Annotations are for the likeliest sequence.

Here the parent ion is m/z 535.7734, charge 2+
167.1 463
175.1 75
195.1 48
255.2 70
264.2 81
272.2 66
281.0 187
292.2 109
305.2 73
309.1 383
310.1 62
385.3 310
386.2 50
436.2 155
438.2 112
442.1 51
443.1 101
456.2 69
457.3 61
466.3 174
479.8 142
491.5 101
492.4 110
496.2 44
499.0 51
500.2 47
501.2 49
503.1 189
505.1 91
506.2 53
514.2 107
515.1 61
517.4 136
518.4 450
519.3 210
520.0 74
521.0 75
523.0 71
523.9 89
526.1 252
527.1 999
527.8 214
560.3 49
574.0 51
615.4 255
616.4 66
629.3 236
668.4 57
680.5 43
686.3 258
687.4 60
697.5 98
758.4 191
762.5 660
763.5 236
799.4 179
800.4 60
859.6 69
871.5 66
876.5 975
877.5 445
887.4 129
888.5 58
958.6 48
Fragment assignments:
y1 +R 175.1
y2 +P 272.2
y3 +L 385.3
y4 +E 514.2
y5 +T 615.4
y6 +F 762.5
y7 +N 876.5
b2 +H[Carbamidomethyl]N 309.1
b3 +F 456.2
b5 +TE 686.3
b6 +L 799.4
y2-NH3 255.2
b2-NH3 292.2
b3-H2O 438.2
b5-H2O 668.4
a1 167.1
a2 281.0
precursor-H2O++ 527.1
y3 iso1 386.2
y5 iso1 616.4
b5 iso1 687.4
y6 iso1 763.5
b6 iso1 800.4
y7 iso1 877.5
Possible peptides:
* H[Carbamidomethyl]NFTELPR, 55%
* [Carbamidomethyl]-HNFTELPR, 35%
Too few site-determining ions to place the modification firmly.
Protein: Probable cytochrome c oxidase subunit 1 (ctaD, P9WP71) | Position in protein: 528-535 | Observed mass: 1069.532 Da

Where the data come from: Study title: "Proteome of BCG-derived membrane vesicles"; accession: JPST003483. The sample was taken from Mycobacterium tuberculosis variant bovis BCG. Experimental condition: strain: BCG; material: membrane vesicles; extract: SDS-PAGE in-gel tryptic digest. The digest was prepared with trypsin. Instrument | LTQ Orbitrap Velos Pro. The fragment scans are low resolution (about ±0.5 m/z).